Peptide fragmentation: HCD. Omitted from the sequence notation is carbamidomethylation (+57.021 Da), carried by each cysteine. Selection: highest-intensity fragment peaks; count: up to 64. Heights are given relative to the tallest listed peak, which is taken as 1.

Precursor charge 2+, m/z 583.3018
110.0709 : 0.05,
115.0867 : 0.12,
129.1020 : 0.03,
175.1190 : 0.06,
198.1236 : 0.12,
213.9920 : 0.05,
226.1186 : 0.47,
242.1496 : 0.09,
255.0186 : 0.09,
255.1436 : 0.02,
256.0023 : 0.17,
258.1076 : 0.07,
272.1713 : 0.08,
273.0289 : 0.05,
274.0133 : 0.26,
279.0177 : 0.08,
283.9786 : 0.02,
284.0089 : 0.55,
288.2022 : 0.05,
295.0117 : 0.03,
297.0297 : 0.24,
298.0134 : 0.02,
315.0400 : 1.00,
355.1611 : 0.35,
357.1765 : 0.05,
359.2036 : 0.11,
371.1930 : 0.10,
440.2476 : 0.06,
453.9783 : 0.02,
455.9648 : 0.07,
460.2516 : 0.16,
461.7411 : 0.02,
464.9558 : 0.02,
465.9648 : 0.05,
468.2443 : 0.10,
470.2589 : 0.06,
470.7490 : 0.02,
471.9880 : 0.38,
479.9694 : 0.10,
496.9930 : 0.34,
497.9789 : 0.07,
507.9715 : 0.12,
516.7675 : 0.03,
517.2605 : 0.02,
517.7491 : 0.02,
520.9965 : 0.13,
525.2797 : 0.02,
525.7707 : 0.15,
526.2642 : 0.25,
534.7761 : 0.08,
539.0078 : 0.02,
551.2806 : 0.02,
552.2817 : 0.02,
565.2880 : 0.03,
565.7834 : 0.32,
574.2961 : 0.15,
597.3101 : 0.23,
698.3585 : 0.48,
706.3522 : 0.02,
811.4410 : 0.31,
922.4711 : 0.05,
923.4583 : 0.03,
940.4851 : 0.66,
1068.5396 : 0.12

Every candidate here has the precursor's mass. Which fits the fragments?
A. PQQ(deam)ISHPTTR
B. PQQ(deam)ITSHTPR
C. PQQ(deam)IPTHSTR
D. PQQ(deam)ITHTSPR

PQQ(deam)ITHTSPR, option D.

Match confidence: 99%
Labelled peaks:
110.0709 → imm H
175.1190 → y1
198.1236 → a2
226.1186 → b2
255.1436 → y2-17
258.1076 → int. QQ(deam)
272.1713 → y2
355.1611 → b3
359.2036 → y3
371.1930 → int. QQ(deam)I
440.2476 → a4
460.2516 → y4
461.7411 → y8-18^2+
468.2443 → b4
470.7490 → y8^2+
525.7707 → y9-18^2+
526.2642 → y9-17^2+
534.7761 → y9^2+
551.2806 → b5-18
574.2961 → prec-18^2+
597.3101 → y5
698.3585 → y6
706.3522 → b6
811.4410 → y7
922.4711 → y8-18
923.4583 → y8-17
940.4851 → y8
1068.5396 → y9